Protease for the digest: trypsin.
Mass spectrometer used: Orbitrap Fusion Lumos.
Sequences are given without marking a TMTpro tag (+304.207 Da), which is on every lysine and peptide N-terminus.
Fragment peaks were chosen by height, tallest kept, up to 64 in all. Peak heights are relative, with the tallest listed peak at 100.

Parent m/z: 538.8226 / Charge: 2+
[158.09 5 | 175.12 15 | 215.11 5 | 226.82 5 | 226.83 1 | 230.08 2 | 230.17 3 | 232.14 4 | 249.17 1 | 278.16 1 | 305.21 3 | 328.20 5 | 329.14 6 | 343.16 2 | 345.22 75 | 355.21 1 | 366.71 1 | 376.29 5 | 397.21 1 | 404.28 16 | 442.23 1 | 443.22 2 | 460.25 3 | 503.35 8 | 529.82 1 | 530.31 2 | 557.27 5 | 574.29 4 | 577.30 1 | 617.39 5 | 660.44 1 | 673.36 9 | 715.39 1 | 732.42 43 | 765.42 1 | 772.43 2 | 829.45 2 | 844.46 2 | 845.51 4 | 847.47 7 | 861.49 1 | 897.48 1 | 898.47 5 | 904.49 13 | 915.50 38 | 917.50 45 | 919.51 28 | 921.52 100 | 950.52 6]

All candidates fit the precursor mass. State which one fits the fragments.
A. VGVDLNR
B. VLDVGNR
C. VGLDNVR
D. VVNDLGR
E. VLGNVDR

D - VVNDLGR. Match counts for b and y ions: 3 for A, 3 for B, 3 for C, 11 for D and 3 for E.

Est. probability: 99%
Fragment annotation:
158.09 y1-NH3
175.12 y1
215.11 y2-NH3
230.08 int. ND
232.14 y2
305.21 whole tag
328.20 y3-NH3
329.14 int. VND
343.16 int. NDL
345.22 y3
376.29 a1
404.28 b1
443.22 y4-NH3
460.25 y4
503.35 b2
529.82 p-H2O^2
530.31 p-NH3^2
557.27 y5-NH3
574.29 y5
617.39 b3
673.36 y6
715.39 b4-NH3
732.42 b4
845.51 b5